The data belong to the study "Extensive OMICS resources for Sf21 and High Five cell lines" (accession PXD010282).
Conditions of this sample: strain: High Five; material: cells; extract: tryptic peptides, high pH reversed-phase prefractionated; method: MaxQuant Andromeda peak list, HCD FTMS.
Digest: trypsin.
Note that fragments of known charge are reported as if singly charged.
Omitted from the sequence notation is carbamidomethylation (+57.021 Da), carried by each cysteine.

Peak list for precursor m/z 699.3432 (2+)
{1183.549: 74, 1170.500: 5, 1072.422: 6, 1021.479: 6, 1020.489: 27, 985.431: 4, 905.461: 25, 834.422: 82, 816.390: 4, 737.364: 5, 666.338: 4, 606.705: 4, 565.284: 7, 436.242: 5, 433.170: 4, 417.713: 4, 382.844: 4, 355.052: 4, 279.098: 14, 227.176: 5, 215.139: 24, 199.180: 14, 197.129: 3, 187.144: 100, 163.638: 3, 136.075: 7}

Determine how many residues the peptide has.
13 residues.

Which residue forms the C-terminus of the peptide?
It is lysine (K).

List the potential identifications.
TIYDAPATETSTK
Assignment confidence: 0.99

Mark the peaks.
136.08 imm(Y)
187.14 a2
197.13 b2-18
215.14 b2
279.10 int YD
417.71 y8^2
436.24 y4
565.28 y5
666.34 y6
737.36 y7
834.42 y8
905.46 y9
1020.49 y10
1183.55 y11

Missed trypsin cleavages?
No missed sites.

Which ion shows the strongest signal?
m/z 187.144 is labelled a2, which refers to the first 2 residues (TI), charge 1+, minus CO.